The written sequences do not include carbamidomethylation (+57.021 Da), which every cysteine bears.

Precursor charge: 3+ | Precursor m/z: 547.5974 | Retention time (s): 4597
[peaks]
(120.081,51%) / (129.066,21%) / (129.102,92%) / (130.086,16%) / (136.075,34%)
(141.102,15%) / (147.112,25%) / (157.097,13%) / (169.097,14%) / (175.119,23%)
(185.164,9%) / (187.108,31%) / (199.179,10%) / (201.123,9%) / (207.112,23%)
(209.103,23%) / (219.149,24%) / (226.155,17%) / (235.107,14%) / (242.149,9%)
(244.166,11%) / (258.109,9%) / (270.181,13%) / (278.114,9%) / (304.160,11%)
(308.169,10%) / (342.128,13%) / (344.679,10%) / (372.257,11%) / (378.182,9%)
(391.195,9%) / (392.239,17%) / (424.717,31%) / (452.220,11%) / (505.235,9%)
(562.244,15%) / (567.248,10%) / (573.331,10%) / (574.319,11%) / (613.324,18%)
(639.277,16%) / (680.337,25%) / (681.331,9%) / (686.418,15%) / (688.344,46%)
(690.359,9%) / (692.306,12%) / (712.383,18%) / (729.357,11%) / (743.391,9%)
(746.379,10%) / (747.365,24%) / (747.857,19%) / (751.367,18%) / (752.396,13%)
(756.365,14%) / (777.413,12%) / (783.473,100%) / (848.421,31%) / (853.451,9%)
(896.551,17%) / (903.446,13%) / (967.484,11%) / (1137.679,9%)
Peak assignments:
  147.11 y1
  688.34 y6
  344.68 y6²⁺
  903.45 y8
  452.22 y8²⁺
  235.11 b2
  639.28 b5
  129.10 y1-H2O
  130.09 y1-NH3
  207.11 a2
  342.13 int PDE
  120.08 immonium F
  136.08 immonium Y
Sequence: AYEQFVSQPDELSK
How sure: probable, 90%
Runners-up: none found
Molecular formula: C73H109N17O26
Precursor mass error: -1.6 ppm
Backbone bonds with an ion: 5 of 13
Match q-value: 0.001
Neutral mass: 1639.770 Da

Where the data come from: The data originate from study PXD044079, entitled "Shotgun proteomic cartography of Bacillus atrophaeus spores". The material is from Bacillus atrophaeus ATCC 9372. Conditions of this sample: strain: ATCC 9372; material: spores; extract: SDS-PAGE single band, trypsin digest. The protease used was trypsin. Mass spectrometer: Q Exactive HF.